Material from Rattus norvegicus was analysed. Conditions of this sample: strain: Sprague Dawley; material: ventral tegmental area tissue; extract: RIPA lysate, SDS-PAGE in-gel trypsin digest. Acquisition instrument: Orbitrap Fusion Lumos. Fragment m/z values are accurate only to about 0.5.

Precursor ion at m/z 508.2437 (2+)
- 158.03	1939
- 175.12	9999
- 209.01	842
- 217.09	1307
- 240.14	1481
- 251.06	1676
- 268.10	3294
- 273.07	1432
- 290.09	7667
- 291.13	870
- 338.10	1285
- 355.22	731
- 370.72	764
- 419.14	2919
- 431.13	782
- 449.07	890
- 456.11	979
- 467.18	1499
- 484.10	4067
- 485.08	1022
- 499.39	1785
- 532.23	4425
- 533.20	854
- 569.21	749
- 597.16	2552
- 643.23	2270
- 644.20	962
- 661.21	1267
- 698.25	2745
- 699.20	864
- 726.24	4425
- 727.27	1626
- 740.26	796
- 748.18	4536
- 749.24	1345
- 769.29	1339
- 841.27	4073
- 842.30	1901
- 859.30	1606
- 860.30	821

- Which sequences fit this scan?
  (-nh3)-QRSELEDR (99%)

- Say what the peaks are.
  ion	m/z
y1+	175.12
y2+	290.09
y3+	419.14
y4+	532.23
y5+	661.21
y6+	748.18
b2+	268.10
b3+	355.22
b4+	484.10
b5+	597.16
b6+	726.24
b7+	841.27
y1-NH3+	158.03
y2-NH3+	273.07
y5-H2O+	643.23
b2-NH3+	251.06
b3-NH3+	338.10
b4-NH3+	467.18
a2+	240.14
a4+	456.11
a5+	569.21
a6+	698.25
precursor-H2O++	499.39
b4+ 13C	485.08
y4+ 13C	533.20
b6+ 13C	727.27
y6+ 13C	749.24
b7+ 13C	842.30

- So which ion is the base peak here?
  The peak at m/z 175.12 comes from y1+, that is, the last residue (R), charge 1+.

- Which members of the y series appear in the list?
  y1, y2, y3, y4, y5 and y6.

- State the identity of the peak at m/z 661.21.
  The ion at m/z 661.21 is y5+, corresponding to the last 5 residues (ELEDR), charge 1+.